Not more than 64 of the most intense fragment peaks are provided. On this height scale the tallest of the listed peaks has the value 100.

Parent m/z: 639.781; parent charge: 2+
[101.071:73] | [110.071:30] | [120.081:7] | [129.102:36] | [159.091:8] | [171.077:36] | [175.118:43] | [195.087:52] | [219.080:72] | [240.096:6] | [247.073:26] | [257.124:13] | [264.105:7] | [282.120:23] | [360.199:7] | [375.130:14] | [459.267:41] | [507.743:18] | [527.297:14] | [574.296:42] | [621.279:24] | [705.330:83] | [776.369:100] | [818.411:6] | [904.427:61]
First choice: DMQQAMDVANR
Estimated confidence: 99%
Modified residues: none; Elemental formula: C49H83N17O19S2; Backbone bonds with an ion: 8 of 10; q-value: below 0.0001; From protein: Histidinol dehydrogenase (hisD, P59400); Protein's organism: Pseudomonas putida; Measured neutral mass: 1277.547 Da; Residues the ladder does not order: D1-M2, A9-N10
Ion assignments: 776.369 [y7] | 705.330 [y6] | 101.071 [immonium Q] | 219.080 [a2] | 904.427 [y8] | 175.118 [y1] | 574.296 [y5] | 459.267 [y4] | 247.073 [b2] | 507.743 [y9-18^2] | 375.130 [b3] | 257.124 [internal-QQ] | 360.199 [y3]

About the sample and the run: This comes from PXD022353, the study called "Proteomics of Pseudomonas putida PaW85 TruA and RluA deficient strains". The specimen is from Pseudomonas putida KT2440. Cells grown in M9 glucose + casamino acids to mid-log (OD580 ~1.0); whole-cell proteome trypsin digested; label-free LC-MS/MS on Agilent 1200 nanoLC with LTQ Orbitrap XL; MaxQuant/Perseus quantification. Sample conditions: strain: PaW85 (KT2440 isogenic); material: whole cells; genotype: wild type; medium: M9 glucose + casamino acids; time: mid-log phase. Digest: trypsin. Data were collected on LTQ Orbitrap XL.